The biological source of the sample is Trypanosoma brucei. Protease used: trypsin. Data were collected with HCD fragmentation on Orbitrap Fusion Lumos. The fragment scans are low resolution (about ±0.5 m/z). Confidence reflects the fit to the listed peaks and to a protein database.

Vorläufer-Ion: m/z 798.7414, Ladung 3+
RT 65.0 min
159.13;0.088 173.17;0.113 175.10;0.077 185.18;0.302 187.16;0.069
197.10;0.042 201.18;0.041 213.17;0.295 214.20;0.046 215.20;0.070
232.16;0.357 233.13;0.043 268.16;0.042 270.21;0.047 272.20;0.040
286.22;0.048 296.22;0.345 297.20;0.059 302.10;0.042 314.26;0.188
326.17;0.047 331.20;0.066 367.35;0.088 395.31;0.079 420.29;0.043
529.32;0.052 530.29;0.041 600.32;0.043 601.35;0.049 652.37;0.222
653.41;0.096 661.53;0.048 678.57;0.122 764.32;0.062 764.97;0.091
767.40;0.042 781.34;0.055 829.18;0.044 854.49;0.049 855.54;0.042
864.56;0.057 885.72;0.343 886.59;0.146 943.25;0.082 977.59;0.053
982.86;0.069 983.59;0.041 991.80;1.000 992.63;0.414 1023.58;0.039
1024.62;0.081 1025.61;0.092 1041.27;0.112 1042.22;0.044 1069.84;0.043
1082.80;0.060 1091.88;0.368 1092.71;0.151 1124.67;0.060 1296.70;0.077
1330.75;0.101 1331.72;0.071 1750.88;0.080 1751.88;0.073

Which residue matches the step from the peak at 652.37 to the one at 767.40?
The distance between the peaks is 115.03, which fits the residue mass of aspartate (D), 115.03.

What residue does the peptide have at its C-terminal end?
R = arginine.

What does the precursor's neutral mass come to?
Multiplying (m/z − 1.00728) by 3 gives a neutral mass of 2393.202 Da.

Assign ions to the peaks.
[(175.10, "y1"), (232.16, "y2"), (652.37, "y6"), (767.40, "y7"), (600.32, "y11(2+)"), (678.57, "y12(2+)"), (764.32, "y14(2+)"), (829.18, "y15(2+)"), (885.72, "y16(2+)"), (943.25, "y17(2+)"), (991.80, "y18(2+)"), (661.53, "y18(3+)"), (1041.27, "y19(2+)"), (1091.88, "y20(2+)"), (213.17, "b2"), (314.26, "b3"), (1024.62, "b19(2+)"), (215.20, "y2-NH3"), (296.22, "b3-H2O"), (395.31, "b4-H2O"), (185.18, "a2"), (286.22, "a3"), (653.41, "y6 iso1")]

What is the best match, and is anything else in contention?
VLTVPDLEGDRFTALDFSADGR (99%)

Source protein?
Uncharacterized protein (30M24.175, Q586S4), residues 101 to 122.

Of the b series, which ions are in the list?
b2, b3 and b19.